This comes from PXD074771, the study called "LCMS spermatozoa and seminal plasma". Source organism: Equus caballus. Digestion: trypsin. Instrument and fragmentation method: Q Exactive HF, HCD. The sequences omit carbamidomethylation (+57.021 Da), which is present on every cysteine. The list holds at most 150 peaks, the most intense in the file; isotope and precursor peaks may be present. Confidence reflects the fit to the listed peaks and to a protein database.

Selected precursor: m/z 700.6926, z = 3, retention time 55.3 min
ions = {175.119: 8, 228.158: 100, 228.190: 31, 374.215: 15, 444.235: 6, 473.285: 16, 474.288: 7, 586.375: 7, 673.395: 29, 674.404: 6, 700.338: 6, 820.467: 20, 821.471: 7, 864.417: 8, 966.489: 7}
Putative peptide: LAQAMMAFSTDLFSLVAQR, 0.90
Modifications: none | Formula: C93H150N24O27S2 | Calculated mass: 2099.0544 Da | Precursor error: +0.8 ppm | Share of listed intensity explained: 45% | Protein: Serpin family F member 2 (SERPINF2, A0A9L0TER8) | Position in protein: 146-164
Marked peaks:
175.119	y1
374.215	y3
473.285	y4
474.288	y4 13C
586.375	y5
673.395	y6
674.404	y6 13C
820.467	y7
821.471	y7 13C
864.417	b8